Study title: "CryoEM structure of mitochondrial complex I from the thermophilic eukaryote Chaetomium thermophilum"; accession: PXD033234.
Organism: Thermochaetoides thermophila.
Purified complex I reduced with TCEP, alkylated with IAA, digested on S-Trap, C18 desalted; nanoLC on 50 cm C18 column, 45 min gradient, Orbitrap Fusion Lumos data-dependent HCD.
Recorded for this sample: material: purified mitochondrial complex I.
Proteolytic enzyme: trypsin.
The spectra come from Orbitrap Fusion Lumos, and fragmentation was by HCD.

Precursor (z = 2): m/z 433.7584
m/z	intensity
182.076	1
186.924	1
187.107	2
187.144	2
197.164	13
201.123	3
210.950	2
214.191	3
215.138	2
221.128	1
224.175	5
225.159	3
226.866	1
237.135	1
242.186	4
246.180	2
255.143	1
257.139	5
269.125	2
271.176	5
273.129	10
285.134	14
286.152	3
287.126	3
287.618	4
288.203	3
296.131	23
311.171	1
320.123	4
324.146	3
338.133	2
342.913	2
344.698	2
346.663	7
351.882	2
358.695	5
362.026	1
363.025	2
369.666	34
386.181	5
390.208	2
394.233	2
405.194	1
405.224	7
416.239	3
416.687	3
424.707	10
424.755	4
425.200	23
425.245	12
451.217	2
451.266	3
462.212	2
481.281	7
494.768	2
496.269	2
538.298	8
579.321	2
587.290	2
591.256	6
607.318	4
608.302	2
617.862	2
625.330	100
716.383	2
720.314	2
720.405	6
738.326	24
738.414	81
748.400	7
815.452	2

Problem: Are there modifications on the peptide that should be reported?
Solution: No modifications to list.

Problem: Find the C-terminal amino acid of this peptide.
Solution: R = arginine.

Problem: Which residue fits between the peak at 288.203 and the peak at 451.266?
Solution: The match is tyrosine (Y): gap 163.063, residue mass 163.063.

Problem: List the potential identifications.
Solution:
* KLSSYIR (prob. 0.99)

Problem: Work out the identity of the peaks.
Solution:
ion	m/z
int(LS)	201.123
a2+	214.191
b2-H2O+	224.175
b2-NH3+	225.159
b2+	242.186
y2-NH3+	271.176
y2+	288.203
int(SSY-H2O)	320.123
int(SSY)	338.133
precursor-H2O++	424.755
precursor-NH3++	425.245
int(LSSY)	451.217
y3+	451.266
y4+	538.298
y5-H2O+	607.318
y5-NH3+	608.302
y5+	625.330
y6-H2O+	720.405
y6+	738.414

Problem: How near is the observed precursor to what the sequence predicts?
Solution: The calculated m/z equals 433.7584; accordingly, the error equals +0.1 ppm.

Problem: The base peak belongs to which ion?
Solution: The peak at m/z 625.330 is the ion y5+, which here means the last 5 residues (SSYIR), charge 1+.

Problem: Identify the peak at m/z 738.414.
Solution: m/z 738.414 is labelled y6+, which refers to the last 6 residues (LSSYIR), charge 1+.